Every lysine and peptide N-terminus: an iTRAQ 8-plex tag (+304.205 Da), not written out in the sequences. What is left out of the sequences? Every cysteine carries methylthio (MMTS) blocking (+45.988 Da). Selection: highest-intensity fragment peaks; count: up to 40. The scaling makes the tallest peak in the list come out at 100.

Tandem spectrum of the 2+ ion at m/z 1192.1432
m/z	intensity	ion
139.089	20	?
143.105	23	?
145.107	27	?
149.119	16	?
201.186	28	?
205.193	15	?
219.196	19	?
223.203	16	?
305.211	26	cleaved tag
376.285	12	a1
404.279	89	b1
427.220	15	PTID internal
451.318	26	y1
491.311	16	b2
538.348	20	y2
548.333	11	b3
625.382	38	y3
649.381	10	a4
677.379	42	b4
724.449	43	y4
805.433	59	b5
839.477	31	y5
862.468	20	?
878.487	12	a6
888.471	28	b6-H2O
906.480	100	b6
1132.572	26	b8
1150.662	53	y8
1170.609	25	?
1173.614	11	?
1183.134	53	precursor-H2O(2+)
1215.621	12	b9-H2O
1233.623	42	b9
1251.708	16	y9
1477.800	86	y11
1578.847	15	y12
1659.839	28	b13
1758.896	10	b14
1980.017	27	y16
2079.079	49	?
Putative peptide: VSGEQTPETPTIDVSSK
Probability correct: 0.99
Theoretical neutral mass: 2382.2740 Da | Precursor error: -0.9 ppm | Backbone bonds with an ion: 13 of 16 | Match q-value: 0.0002 | Measured neutral mass: 2382.272 Da | Order not shown by the fragments: P7-E8, P10-I12

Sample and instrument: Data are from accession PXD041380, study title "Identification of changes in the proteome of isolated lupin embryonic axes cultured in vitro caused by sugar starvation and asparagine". Species in the dataset: Lupinus albus and Lupinus mutabilis. The study asks how sugar starvation and asparagine feeding change the proteome of lupin embryonic axes, with a focus on lipid breakdown, peroxisomes and autophagy. Embryonic axes of white lupin and Andean lupin were isolated from imbibed seeds and cultured for 96 h in the dark on Heller medium with or without 60 mM sucrose, each with or without 35 mM asparagine. Proteins were compared by multiplexed iTRAQ labelling in three independent experiments. Peptides were generated by digestion with trypsin. The data come from Q Exactive.